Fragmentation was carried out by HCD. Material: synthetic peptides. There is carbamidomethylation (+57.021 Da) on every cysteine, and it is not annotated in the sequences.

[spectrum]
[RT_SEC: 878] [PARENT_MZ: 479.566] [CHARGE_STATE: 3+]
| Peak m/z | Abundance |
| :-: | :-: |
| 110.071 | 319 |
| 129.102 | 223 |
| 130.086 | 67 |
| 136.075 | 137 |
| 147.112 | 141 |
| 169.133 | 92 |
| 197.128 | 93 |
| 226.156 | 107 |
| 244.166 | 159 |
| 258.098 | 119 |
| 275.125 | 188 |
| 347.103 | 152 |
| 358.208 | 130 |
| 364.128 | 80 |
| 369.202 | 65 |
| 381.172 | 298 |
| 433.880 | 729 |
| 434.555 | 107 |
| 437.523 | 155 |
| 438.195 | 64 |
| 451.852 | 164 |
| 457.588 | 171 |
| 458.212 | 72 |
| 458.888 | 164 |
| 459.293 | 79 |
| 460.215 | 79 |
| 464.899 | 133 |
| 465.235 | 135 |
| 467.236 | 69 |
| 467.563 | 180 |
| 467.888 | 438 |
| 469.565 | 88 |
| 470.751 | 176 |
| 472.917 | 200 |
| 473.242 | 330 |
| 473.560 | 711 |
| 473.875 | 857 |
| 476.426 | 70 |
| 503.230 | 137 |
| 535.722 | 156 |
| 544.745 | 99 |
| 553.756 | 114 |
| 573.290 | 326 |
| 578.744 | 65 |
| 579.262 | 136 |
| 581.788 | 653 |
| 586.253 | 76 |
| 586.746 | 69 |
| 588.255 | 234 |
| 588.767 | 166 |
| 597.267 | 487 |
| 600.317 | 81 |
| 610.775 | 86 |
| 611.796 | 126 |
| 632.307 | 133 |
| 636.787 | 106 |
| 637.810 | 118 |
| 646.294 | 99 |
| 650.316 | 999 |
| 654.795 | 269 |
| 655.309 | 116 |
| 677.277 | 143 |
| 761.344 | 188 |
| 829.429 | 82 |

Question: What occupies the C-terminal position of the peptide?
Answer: Lysine (K).

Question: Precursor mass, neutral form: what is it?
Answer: The expression (m/z − 1.00728) × 3 evaluates to 1435.676 Da.

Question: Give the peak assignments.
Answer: 650.316 -> y10 2+, 433.880 -> y10 3+, 473.560 -> precursor-H2O 3+, 581.788 -> y9 2+, 597.267 -> b9 2+, 110.071 -> imm(H), 129.102 -> y1-H2O, 275.125 -> b2, 244.166 -> y2, 147.112 -> y1, 503.230 -> b7 2+, 553.756 -> b8 2+, 226.156 -> y2-H2O, 636.787 -> b10-H2O 2+, 544.745 -> b8-H2O 2+, 130.086 -> y1-NH3

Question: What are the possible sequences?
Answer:
  HHCREWVTSPK - 99%